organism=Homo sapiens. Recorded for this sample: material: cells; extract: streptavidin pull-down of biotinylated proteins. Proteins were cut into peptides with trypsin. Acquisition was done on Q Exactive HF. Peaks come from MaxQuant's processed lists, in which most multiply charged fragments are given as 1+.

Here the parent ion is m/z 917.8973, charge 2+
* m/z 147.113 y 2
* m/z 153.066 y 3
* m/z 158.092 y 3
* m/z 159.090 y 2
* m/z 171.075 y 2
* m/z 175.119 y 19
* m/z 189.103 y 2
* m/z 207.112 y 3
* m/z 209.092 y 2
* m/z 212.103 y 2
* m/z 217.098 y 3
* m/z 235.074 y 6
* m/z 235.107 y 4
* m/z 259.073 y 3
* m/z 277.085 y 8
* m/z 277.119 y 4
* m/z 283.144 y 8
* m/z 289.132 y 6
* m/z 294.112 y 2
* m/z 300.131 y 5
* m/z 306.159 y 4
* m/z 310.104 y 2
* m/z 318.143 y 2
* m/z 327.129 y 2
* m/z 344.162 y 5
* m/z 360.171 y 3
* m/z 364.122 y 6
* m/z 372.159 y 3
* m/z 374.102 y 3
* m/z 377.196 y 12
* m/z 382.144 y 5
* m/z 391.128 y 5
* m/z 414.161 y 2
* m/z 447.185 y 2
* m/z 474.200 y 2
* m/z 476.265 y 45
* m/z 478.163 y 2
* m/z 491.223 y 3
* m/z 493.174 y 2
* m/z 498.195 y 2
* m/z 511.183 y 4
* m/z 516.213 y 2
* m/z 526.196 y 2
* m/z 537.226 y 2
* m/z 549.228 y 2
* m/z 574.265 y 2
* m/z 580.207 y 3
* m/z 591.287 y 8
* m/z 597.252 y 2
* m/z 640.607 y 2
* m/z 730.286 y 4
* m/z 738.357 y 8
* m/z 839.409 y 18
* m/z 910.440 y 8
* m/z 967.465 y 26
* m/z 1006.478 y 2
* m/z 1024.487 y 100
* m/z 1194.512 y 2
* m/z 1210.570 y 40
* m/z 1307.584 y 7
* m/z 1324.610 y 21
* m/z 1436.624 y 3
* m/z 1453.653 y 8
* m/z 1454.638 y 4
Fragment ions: y1-NH3 (158.092), immonium W (159.090), y1 (175.119), a2 (207.112), b2-H2O (217.098), internal-SM[Oxidation] (235.074), b2 (235.107), internal-M[Oxidation]E-H2O (259.073), internal-M[Oxidation]E (277.085), y2-NH3 (289.132), y2 (306.159), b3-CH4SO (318.143), y3-NH3 (360.171), y3 (377.196), b3 (382.144), internal-M[Oxidation]EN (391.128), b4-CH4SO (447.185), y4 (476.265), internal-SM[Oxidation]EN (478.163), b4-H2O (493.174), b4 (511.183), y5-NH3 (574.265), y5 (591.287), y6 (738.357), y7 (839.409), y8 (910.440), y9 (967.465), y10-H2O (1006.478), y10 (1024.487), y11 (1210.570), y12-NH3 (1307.584), y12 (1324.610), y13-NH3 (1436.624), y13 (1453.653)
Assignment: FSM[Oxidation]ENWGGATFDVAMR
Est. probability: 0.99
Lower-ranked matches: none close
Chemical formula: C80H115N21O25S2
Error: -0.8 ppm
Explained intensity: 82%
Cleavages seen: 14 of 15
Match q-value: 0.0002
Protein match: Pyruvate carboxylase, mitochondrial (PC, P11498)
Location: 602-617
Specificity: one end was not made by the enzyme